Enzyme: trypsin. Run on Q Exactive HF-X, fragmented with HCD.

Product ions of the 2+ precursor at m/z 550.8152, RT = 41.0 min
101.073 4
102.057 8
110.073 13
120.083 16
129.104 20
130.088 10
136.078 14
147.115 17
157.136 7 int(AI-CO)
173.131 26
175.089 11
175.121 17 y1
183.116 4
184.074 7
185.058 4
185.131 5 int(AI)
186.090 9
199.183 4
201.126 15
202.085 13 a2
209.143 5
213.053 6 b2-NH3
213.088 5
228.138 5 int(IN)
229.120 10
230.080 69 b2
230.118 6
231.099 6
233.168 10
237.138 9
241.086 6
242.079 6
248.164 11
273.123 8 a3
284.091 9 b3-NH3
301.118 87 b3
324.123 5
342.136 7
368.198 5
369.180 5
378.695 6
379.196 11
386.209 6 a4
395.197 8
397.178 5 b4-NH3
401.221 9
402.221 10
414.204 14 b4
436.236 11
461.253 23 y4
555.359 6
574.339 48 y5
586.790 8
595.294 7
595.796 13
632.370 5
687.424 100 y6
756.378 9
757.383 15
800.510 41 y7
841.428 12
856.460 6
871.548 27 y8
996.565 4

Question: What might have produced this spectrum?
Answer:
- NDAILINTAR [0.99]

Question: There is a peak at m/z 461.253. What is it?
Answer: At m/z 461.253: y4, corresponding to the last 4 residues (NTAR), charge 1+.

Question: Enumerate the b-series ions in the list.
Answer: b2, b3 and b4.